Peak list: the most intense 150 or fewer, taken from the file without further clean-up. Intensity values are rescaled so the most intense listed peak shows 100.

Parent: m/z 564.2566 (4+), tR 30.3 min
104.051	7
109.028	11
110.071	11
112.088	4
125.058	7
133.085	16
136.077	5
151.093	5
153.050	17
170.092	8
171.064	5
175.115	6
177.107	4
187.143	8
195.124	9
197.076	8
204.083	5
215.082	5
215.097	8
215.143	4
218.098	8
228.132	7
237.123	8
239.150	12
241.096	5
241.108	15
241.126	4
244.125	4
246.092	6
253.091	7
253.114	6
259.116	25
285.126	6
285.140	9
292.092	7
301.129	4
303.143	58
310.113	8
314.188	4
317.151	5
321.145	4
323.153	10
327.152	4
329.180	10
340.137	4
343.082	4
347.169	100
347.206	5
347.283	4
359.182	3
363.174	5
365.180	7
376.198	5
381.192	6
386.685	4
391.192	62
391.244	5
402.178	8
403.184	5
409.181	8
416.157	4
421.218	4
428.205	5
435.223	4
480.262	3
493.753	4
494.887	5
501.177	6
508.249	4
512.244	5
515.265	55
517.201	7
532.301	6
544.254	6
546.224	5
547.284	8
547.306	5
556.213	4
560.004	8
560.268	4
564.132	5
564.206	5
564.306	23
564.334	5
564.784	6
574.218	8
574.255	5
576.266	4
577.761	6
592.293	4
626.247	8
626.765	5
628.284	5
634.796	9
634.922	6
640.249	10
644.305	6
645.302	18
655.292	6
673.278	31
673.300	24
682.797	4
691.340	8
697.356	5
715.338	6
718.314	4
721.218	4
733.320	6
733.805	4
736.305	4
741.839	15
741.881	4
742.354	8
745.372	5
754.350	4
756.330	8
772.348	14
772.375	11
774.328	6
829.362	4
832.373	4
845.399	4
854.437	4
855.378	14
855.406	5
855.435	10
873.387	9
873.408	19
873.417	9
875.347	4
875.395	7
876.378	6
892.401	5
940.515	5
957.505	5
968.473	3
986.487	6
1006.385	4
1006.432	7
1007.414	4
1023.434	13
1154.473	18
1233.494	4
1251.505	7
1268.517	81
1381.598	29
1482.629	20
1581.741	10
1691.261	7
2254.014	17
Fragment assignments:
1268.517: y10
515.265: y4-NH3
1381.598: y11
673.300: b6
1482.629: y12
873.408: b8
1154.473: y9
2254.014: precursor
741.839: y12 2+
1023.434: y8
772.375: b7
110.071: imm(H)
329.180: int TIN
1581.741: y13
310.113: int HDG
574.218: b5
409.181: int HDGV
560.004: precursor-NH3 4+
626.247: y10-NH3 2+
237.123: a2
402.178: b3
1251.505: y10-NH3
104.051: imm(M)
875.395: y7-NH3
1006.432: y8-NH3
517.201: b4
532.301: y4
175.115: y1
986.487: b9
644.305: y5-NH3
715.338: y6-NH3
655.292: b6-H2O
733.320: y12-NH3 2+
136.077: imm(Y)
855.406: b8-H2O
892.401: y7
546.224: a5
428.205: b8-H2O 2+
494.887: y12 3+
416.157: int YHD
386.685: b7 2+
112.088: imm(R-NH3)
493.753: b9 2+
682.797: y11-NH3 2+
754.350: b7-H2O
718.314: y18 3+
314.188: y2-NH3
556.213: b5-H2O
832.373: y14-NH3 2+
968.473: b9-H2O
First choice: TYHDGVVTINMMC[+57.0215]AESNRR
Reliability: high
Other possibilities: nothing close
Molecular formula: C91H148N30O31S3 | Theoretical neutral mass: 2253.0089 Da | Precursor mass error: -5.1 ppm | Bond coverage: 13 of 18 | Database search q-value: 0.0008 | From protein: Complement factor D (Cfd, P03953) | Position in protein: 184-202 | Order not fixed by the main ion series: Y2-H3, C13-E15, S16-R18

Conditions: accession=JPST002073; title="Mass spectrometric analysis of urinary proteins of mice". The analysed material came from Mus musculus. For digestion, trypsin was used. The instrument in this experiment was TripleTOF 5600.